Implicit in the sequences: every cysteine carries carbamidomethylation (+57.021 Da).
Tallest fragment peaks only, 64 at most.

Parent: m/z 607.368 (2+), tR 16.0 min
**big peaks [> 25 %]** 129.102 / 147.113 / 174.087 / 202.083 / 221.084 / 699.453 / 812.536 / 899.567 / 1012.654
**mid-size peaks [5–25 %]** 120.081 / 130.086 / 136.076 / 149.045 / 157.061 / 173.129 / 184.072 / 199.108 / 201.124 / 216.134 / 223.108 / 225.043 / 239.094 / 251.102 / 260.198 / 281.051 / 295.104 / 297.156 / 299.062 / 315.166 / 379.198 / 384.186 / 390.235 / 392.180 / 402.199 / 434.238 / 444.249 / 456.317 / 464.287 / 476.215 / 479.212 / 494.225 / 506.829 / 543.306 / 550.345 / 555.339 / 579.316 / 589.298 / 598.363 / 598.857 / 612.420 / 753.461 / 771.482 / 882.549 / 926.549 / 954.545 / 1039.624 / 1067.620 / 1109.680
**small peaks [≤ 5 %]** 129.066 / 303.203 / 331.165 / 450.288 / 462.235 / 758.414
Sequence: NSLSLSRPVLK
Confidence: 0.99
Also possible: nothing close
Modified residues: none | Chemical formula: C53H96N16O16 | Calculated mass: 1212.7190 Da | Matched intensity: 60% | Backbone bonds with an ion: 9 of 10 | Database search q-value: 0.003 | Organism: Saccharomyces cerevisiae | Precursor neutral mass: 1212.721 Da | Peptide ends: one end was not made by the enzyme | Stretches of unproven order: P8-V9
Peak annotations:
147.113,y1
260.198,y2
456.317,y4
612.420,y5
699.453,y6
812.536,y7
899.567,y8
450.288,y8++
1012.654,y9
506.829,y9++
550.345,y10++
202.083,b2
315.166,b3
402.199,b4
758.414,b7
954.545,b9
1067.620,b10
129.102,y1-H2O
130.086,y1-NH3
882.549,y8-NH3
184.072,b2-H2O
297.156,b3-H2O
384.186,b4-H2O
174.087,a2
1039.624,a10
598.363,prec-H2O++
598.857,prec-NH3++
173.129,internal SL-CO
201.124,internal SL

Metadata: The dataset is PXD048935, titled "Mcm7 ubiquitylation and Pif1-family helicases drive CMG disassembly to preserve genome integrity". The biological source of the sample is Saccharomyces cerevisiae. IgG bead immunoprecipitation from S-phase yeast extracts; SDS-PAGE on 4-12% Bis-Tris gels; each lane cut into 40 slices, trypsin digested (GeLC40); LC-MS/MS on Orbitrap Exploris 480; Scaffold analysis. The sample: strain: W303 background; material: cell extract immunoprecipitate; time: mid S-phase; extract: IgG immunoprecipitation, gel lane cut into 40 slices. Digestion: trypsin. Mass spectrometer: Orbitrap Exploris 480.